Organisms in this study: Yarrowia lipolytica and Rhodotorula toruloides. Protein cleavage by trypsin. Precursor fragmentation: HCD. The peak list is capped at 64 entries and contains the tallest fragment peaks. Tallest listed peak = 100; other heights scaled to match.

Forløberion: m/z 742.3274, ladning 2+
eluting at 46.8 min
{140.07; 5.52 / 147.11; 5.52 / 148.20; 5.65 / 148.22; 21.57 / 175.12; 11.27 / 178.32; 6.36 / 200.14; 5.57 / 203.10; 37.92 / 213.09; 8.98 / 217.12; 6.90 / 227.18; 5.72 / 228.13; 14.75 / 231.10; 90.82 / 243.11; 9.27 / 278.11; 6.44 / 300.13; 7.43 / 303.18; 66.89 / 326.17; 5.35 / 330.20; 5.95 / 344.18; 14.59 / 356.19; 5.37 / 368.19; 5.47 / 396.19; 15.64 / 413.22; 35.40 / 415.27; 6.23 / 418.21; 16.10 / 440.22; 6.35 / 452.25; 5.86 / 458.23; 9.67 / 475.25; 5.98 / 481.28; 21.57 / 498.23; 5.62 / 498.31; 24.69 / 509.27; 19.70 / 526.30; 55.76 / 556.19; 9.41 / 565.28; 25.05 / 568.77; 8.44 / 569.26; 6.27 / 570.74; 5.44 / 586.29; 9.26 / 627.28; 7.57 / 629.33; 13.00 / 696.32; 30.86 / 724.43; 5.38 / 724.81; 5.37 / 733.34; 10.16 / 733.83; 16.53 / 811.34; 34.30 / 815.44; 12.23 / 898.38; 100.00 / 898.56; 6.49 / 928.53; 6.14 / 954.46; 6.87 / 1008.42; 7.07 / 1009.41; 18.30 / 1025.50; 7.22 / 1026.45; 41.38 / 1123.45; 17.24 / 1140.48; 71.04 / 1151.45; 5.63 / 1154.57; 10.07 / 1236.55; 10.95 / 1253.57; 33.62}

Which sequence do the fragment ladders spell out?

Taking the precursor at m/z 742.3274 with its charge of 2+, we get a neutral mass of 1482.640 Da.

Reading the y ions from the C-terminus, with water plus a proton (19.018) as the start:
y1 175.12: +156.10 = R
y2 303.18: +128.06 = Q
y3 418.21: +115.03 = D
y4 565.28: +147.07 = F
y5 696.32: +131.04 = M
y6 811.34: +115.02 = D
y7 898.38: +87.04 = S
y9 1140.48: +242.10 = a gap (could be N + Q, in either order)
y10 1253.57: +113.09 = L/I
Mass difference, last y ion to MH+: 230.08 = a gap (could be E + T, in either order)

Beginning at a proton (1.007), read the b ions from the N-terminus:
b2 231.10: +230.09 = a gap (could be E + T, or M + V, in either order)
b3 344.18: +113.08 = L/I
b4 458.23: +114.05 = N
b5 586.29: +128.06 = Q

Together the steps give [230.09 Da]LNQSDMFDQR, with each open stretch written as its mass. L = Leu or Ile.

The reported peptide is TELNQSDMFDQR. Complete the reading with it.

230.09 Da is TE, whose residues add up to 230.090.
Total: 1482.641 Da calculated, 1482.640 Da from the precursor.

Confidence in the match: firm, 99%
Labelled peaks:
898.38 y7+
231.10 b2+
1140.48 y9+
303.18 y2+
203.10 a2+
811.34 y6+
1253.57 y10+
696.32 y5+
565.28 y4+
1009.41 y8-NH3+
1123.45 y9-NH3+
418.21 y3+
228.13 LN internal
344.18 b3+
175.12 y1+
1236.55 y10-NH3+
458.23 b4+
243.11 NQ internal
586.29 b5+
213.09 b2-H2O+
627.28 y10++
1008.42 y8-H2O+
569.26 b5-NH3+
570.74 y9++
356.19 LNQ internal
326.17 b3-H2O+